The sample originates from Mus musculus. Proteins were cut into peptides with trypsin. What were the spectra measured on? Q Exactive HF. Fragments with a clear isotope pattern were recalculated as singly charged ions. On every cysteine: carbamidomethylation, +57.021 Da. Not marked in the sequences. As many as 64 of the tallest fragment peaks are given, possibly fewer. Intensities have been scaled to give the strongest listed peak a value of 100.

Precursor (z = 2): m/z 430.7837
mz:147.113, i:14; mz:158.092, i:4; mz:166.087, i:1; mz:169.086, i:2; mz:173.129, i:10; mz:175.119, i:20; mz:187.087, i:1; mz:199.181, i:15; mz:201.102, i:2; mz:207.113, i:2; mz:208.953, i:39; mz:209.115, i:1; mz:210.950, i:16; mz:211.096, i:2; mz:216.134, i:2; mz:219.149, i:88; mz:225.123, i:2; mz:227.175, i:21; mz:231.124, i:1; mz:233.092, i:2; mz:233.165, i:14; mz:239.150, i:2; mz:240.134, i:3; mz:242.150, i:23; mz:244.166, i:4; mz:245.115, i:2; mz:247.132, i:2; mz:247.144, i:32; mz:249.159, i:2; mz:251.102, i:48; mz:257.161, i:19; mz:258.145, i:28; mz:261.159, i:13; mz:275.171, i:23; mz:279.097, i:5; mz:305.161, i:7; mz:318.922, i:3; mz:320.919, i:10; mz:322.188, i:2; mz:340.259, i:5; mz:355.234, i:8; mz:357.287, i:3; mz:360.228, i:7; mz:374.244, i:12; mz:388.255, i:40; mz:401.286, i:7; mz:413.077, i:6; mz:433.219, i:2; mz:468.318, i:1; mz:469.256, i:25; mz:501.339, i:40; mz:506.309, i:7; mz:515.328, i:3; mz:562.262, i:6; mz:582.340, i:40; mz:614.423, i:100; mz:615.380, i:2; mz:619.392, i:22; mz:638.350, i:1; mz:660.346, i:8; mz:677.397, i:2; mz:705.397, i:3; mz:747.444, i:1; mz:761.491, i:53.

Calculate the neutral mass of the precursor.
Result 859.553 Da; calc: (m/z − 1.00728) × 2.

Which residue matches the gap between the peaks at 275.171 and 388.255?
Peak-to-peak difference 113.084; matches leucine or isoleucine (L/I), residue mass 113.084.

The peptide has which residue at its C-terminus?
That is lysine (K).

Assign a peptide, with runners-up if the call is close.
VFLLLQK
Certainty: 99%

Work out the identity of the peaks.
y5	614.423
a2	219.149
y6	761.491
y4	501.339
y3	388.255
b2	247.144
y2-NH3	258.145
int(LQ)	242.150
y2	275.171
int(LL)	227.175
y2-H2O	257.161
int(LL-CO)	199.181
int(FL-CO)	233.165
y1	147.113
int(FL)	261.159
int(FLL)	374.244
int(LLQ)	355.234
b3	360.228
int(LLL)	340.259
int(LLLQ)	468.318

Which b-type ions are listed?
b2 and b3.

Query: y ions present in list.
y1, y2, y3, y4, y5 and y6.